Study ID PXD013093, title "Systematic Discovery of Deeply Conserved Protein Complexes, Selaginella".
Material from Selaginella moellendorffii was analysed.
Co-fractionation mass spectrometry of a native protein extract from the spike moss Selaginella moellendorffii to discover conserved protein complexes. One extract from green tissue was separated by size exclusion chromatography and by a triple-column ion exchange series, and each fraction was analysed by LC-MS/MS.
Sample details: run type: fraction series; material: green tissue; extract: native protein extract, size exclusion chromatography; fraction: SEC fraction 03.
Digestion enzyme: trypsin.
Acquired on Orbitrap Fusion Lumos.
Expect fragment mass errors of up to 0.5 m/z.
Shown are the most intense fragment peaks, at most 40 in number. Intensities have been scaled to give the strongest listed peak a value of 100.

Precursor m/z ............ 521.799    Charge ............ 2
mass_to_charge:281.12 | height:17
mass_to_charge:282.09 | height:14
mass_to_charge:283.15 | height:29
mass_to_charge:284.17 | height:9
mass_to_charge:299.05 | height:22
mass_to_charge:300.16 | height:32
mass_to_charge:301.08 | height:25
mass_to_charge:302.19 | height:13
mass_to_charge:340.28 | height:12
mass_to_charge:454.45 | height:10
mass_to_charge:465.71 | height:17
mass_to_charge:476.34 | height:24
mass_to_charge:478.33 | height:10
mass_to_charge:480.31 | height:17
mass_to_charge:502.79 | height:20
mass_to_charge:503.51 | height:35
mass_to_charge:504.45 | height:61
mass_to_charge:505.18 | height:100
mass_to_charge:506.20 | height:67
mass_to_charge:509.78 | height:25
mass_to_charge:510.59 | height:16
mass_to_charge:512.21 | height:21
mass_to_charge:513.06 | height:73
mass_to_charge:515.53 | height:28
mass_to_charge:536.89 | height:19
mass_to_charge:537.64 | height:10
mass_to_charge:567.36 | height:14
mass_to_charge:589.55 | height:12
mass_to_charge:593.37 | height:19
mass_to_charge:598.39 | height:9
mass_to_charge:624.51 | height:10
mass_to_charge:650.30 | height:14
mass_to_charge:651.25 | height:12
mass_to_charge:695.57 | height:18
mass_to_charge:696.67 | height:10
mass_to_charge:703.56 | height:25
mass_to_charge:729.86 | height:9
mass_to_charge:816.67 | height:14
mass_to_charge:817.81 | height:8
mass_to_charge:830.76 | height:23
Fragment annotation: 476.34 y5 | 589.55 y6 +I | 703.56 y7 +N | 816.67 y8 +L | 340.28 b3 +[Acetyl]-ALL | 454.45 b4 +N | 567.36 b5 +I | 624.51 b6 +G | 695.57 b7 +A | 513.06 p-H2O++ | 696.67 b7 M+1 | 817.81 y8 M+1
Likeliest peptide: [Acetyl]-ALLNIGASNK, confident
Mods: acetylation on the N-terminus
Share of listed intensity explained: 25%
Cleavages seen: 6 of 9
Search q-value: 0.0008